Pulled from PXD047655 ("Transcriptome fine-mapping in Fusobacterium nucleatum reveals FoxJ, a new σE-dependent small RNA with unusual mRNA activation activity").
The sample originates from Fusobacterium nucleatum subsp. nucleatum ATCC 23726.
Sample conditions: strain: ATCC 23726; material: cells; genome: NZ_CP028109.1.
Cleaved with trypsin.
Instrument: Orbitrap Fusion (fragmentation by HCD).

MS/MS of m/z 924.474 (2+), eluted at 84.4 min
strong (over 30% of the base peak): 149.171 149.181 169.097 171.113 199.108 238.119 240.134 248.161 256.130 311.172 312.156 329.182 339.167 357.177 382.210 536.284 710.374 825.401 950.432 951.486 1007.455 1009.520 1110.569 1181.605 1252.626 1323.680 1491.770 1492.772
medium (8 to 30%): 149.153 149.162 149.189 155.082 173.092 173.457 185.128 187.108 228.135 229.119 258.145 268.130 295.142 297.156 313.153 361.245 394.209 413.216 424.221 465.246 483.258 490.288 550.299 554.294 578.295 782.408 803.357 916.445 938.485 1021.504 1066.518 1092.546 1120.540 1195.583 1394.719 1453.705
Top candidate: TPGTPAAAATAIDGYELTK
How sure: confident
Molecular formula: C81H130N20O29; Monoisotopic mass: 1846.9313 Da; Source protein: Membrane protein (tctA, D5RCY5); Location: 81-99; Taxon: Fusobacterium nucleatum; Precursor neutral mass: 1846.933 Da
Peaks accounted for: 256.130 b3, 357.177 b4, 710.374 y6, 240.134 int. PAA, 1492.772 y15 13C, 1491.770 y15, 311.172 int. PAAA, 339.167 b4-18, 238.119 b3-18, 171.113 a2, 199.108 b2, 1110.569 y10, 1181.605 y11, 169.097 int. PA, 248.161 y2, 825.401 y7, 329.182 a4, 1323.680 y13, 382.210 int. PAAAA, 1009.520 y9, 361.245 y3, 938.485 y8, 155.082 int. PG, 490.288 y4, 228.135 a3, 483.258 int. PAAAAT, 229.119 int. ID, 578.295 b7-18, 1394.719 y14, 185.128 int. AI, 173.092 int. AT, 424.221 int. PGTPA